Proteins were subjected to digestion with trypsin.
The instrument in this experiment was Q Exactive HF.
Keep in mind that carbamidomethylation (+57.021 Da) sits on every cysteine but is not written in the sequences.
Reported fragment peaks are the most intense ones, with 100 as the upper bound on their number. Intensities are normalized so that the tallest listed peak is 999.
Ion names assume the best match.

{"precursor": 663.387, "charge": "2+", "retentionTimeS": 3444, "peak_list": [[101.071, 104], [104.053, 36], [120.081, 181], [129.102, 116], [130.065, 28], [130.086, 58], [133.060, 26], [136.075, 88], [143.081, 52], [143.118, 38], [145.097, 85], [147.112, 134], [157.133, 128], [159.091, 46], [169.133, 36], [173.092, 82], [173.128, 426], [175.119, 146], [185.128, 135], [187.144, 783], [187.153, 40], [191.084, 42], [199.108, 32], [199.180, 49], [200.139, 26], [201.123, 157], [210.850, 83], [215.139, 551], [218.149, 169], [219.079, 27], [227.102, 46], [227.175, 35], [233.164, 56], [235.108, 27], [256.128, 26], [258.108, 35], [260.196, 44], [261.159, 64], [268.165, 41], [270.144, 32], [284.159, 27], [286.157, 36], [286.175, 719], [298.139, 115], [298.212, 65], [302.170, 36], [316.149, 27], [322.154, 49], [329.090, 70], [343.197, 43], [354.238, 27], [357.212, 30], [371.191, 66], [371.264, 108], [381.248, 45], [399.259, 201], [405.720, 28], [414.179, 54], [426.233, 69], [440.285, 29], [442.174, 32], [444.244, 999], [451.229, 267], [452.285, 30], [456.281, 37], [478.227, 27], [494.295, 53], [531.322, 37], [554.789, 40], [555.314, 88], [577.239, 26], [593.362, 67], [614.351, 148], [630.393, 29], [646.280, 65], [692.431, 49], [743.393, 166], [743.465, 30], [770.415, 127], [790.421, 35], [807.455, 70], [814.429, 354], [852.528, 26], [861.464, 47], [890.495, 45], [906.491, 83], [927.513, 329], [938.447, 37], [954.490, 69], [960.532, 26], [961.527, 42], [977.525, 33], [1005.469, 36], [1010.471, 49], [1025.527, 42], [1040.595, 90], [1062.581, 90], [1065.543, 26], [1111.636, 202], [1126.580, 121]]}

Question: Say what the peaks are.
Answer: y1 +K = 147.112; y2 +A = 218.149; y4 +PE = 444.244; y6 +GI = 614.351; y7 +E = 743.393; y8 +A = 814.429; y9 +I = 927.513; y10 +I = 1040.595; y11 +A = 1111.636; b2 +TI = 215.139; b3 +A = 286.175; b4 +I = 399.259; y1-H2O = 129.102; y1-NH3 = 130.086; y2-H2O = 200.139; y2-NH3 = 201.123; y4-H2O = 426.233; b3-H2O = 268.165; b4-H2O = 381.248; a2 = 187.144; a4 = 371.264; IA-CO internal = 157.133; IA internal = 185.128; PE-CO internal = 199.108; II-CO internal = 199.180; PE internal = 227.102; II internal = 227.175; AEG internal = 258.108; PEA internal = 298.139; IAI internal = 298.212; IAEG internal = 371.191

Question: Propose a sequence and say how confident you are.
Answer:
#1 TIAIIAEGIPEAK (very strong)
Probable second peptide in the scan: TVTAM[+15.9949]DVVYALK/2 at m/z 663.85, with y2 = 260.196; b3 = 302.170; y4 = 494.295; y5 = 593.362; y6 = 692.431; y7 = 807.455; y8 = 954.490; y9 = 1025.527; y10 = 1126.580